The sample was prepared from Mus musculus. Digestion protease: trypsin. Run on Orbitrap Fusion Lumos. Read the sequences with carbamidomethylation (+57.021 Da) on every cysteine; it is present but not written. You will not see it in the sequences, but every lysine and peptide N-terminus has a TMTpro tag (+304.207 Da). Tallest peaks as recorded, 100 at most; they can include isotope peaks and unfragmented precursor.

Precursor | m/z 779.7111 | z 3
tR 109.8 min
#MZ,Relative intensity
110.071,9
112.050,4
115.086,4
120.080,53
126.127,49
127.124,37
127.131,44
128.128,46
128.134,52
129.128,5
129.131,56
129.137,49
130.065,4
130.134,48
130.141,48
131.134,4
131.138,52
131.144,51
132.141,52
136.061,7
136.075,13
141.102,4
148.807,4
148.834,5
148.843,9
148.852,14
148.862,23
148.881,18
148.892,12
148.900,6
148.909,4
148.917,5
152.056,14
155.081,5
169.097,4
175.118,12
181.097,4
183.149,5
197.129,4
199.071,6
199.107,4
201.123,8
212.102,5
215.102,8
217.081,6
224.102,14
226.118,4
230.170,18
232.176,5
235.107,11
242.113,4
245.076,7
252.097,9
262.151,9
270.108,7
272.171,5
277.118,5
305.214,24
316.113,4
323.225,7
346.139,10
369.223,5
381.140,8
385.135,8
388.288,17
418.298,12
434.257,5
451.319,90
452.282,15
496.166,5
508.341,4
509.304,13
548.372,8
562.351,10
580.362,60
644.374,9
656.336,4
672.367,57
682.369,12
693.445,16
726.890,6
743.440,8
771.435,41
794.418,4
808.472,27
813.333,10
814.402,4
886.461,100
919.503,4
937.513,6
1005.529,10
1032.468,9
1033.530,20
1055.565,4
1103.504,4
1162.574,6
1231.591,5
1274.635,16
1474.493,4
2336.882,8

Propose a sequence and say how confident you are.
FGYVDFES(ph)AEDLEK, probability 0.99

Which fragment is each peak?
451.319 y(1) | 580.362 y(2) | 693.445 y(3) | 808.472 y(4) | 937.513 y(5) | 452.282 b(1) | 509.304 b(2) | 672.367 b(3) | 771.435 b(4) | 886.461 b(5) | 1033.530 b(6) | 1162.574 b(7) | 562.351 y(2)-H2O | 919.503 y(5)-H2O | 1231.591 b(8)-H3PO4 | 644.374 a(3) | 743.440 a(4) | 1005.529 a(6) | 215.102 internal VD | 217.081 internal ED-CO | 245.076 internal ED | 277.118 internal FE | 316.113 internal AED | 120.080 imm(F) | 136.075 imm(Y) | 305.214 whole tag | 126.127 tag reporter | 127.124 tag reporter | 127.131 tag reporter | 128.128 tag reporter | 128.134 tag reporter | 129.128 tag reporter | 129.131 tag reporter | 129.137 tag reporter | 130.134 tag reporter | 130.141 tag reporter | 131.134 tag reporter | 131.138 tag reporter | 131.144 tag reporter | 132.141 tag reporter